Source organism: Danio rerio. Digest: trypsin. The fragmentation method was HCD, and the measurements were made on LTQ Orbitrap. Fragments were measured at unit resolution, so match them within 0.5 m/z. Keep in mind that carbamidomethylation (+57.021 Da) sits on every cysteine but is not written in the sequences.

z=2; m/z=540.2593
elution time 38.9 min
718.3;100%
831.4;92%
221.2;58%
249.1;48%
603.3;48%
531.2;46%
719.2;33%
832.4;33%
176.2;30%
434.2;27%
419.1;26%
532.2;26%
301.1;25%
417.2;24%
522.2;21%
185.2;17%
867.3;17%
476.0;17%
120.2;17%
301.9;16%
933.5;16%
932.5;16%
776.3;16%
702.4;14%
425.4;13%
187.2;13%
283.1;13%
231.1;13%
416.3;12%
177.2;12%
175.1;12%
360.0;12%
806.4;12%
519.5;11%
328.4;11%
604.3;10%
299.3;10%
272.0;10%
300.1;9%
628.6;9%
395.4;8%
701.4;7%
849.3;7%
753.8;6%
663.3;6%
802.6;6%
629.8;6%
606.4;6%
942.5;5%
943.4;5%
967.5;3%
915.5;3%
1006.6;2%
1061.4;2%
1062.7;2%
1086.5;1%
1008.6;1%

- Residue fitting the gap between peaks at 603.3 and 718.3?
  The two peaks differ by 115.0; this matches aspartate (D), residue mass 115.0.

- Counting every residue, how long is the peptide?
  It has 9 residues.

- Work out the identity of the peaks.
  - y1, 175.1
- a2, 221.2
- b2-H2O, 231.1
- b2, 249.1
- y2-NH3, 272.0
- y7^2, 416.3
- y3, 417.2
- precursor-H2O^2, 531.2
- y5, 603.3
- y5 iso1, 604.3
- b6, 663.3
- y6-NH3, 701.4
- y6, 718.3
- y6 iso1, 719.2
- y7, 831.4
- y7 iso1, 832.4
- y8-NH3, 915.5
- y8, 932.5

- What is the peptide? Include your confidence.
  FTIDADQNR (near certain, 99%)

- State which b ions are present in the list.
  b2 and b6.

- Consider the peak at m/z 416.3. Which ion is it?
  Peak at m/z 416.3, assigned y7^2: the last 7 residues (IDADQNR), charge 2+.

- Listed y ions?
  y1, y3, y5, y6, y7 and y8.

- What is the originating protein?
  Integrin alpha 3 protein (itga3b, D7PS99), residues 508 to 516.